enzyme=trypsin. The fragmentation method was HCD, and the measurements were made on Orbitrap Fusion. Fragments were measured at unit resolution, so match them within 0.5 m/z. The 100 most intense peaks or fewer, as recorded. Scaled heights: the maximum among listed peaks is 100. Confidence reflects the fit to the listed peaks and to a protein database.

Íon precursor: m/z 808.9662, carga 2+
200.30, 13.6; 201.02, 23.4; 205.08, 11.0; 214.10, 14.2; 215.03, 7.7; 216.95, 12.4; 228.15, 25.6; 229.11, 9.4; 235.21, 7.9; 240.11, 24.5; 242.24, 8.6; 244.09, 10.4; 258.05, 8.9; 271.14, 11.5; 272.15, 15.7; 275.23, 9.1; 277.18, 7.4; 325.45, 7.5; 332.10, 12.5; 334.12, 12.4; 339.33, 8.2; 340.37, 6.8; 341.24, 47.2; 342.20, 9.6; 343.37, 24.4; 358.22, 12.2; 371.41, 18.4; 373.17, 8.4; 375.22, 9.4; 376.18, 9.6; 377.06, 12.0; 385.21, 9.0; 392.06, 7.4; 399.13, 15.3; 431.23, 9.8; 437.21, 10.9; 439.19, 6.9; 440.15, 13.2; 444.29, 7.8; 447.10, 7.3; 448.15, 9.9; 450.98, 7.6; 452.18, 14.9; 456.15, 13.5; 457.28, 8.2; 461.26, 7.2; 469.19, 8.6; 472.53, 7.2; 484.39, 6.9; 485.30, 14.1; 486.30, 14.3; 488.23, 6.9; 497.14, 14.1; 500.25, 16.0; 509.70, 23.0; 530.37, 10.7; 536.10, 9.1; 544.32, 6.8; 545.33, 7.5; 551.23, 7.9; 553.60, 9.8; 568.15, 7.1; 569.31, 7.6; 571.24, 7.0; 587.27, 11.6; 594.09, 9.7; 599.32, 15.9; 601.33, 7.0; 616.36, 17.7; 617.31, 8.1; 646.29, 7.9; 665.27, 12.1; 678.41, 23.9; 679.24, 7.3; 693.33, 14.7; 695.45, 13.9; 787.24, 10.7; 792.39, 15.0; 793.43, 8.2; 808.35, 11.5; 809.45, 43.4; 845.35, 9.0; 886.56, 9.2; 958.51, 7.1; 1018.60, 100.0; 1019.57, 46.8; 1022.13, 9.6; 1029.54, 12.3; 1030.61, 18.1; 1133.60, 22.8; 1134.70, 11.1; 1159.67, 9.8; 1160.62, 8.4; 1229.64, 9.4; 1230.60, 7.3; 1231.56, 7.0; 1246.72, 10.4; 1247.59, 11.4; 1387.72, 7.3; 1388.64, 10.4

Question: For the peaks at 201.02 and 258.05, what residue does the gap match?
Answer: Here the gap is 57.03, a match for glycine (G) with its residue mass of 57.02.

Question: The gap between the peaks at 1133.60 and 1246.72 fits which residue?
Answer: The match is leucine or isoleucine (L/I): gap 113.12, residue mass 113.08.

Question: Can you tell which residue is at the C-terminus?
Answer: Residue: lysine (K).

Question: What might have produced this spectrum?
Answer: VTGLLDPPELIQPPK
How sure: 99%
Lower-ranked matches: -

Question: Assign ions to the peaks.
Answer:
201.02,b(2)
240.11,b(3)-H2O
244.09,y(2)
258.05,b(3)
341.24,y(3)
461.26,y(8)(2+)
469.19,y(4)
484.39,b(5)
571.24,a(6)
599.32,b(6)
678.41,b(7)-H2O or y(6)-NH3
695.45,y(6)
1018.60,y(9)
1019.57,y(9) M+1
1133.60,y(10)
1134.70,y(10) M+1
1229.64,y(11)-NH3
1230.60,y(11)-NH3 M+1
1246.72,y(11)

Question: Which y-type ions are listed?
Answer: y2, y3, y4, y6, y8, y9, y10 and y11.

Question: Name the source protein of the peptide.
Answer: Phosphoribulokinase, chloroplastic (At1g32060, P25697), residues 151 to 165.

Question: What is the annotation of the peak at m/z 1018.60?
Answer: m/z 1018.60 is y(9): the last 9 residues (PPELIQPPK), charge 1+.

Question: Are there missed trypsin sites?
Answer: Count: 0.